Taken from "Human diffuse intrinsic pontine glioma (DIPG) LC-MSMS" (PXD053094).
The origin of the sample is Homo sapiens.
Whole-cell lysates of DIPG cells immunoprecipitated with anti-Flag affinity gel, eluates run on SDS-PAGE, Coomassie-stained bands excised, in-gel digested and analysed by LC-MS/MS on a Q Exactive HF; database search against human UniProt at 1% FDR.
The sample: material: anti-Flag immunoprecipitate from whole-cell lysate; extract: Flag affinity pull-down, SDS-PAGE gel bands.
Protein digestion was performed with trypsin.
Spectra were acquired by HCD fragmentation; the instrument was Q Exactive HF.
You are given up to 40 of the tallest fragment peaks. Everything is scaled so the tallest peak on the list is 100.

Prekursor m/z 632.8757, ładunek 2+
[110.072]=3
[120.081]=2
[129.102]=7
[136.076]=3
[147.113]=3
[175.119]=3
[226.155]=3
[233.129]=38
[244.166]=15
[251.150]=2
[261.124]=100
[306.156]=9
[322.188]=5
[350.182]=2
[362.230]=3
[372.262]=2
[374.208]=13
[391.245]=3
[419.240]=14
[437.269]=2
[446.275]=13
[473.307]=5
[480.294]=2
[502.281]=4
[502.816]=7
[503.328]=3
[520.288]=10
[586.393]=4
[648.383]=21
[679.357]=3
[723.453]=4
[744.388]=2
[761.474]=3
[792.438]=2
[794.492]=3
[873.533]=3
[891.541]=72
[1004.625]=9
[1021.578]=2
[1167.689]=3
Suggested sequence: PYIPAHITKPK - 0.99
PTMs: none
Theoretical neutral mass: 1263.7339 Da
Matched intensity: 95%
Bonds covered: 10 of 10
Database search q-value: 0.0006
Protein's organism: Homo sapiens
Precursor neutral mass: 1263.737 Da
Ion assignments:
y1 147.113
y2 244.166
y3 372.262
y4 473.307
y5 586.393
y6 723.453
y6²⁺ 362.230
y7 794.492
y8 891.541
y8²⁺ 446.275
y9 1004.625
y9²⁺ 502.816
y10 1167.689
b2 261.124
b3 374.208
b6 679.357
b7 792.438
b9 1021.578
y1-H2O 129.102
y2-H2O 226.155
y8-H2O 873.533
y8-H2O²⁺ 437.269
a2 233.129
internal HI 251.150
internal PAH 306.156
internal AHI 322.188
internal IPAH 419.240
internal HITK 480.294
internal PAHIT 520.288
internal PAHITK 648.383
imm. H 110.072
imm. Y 136.076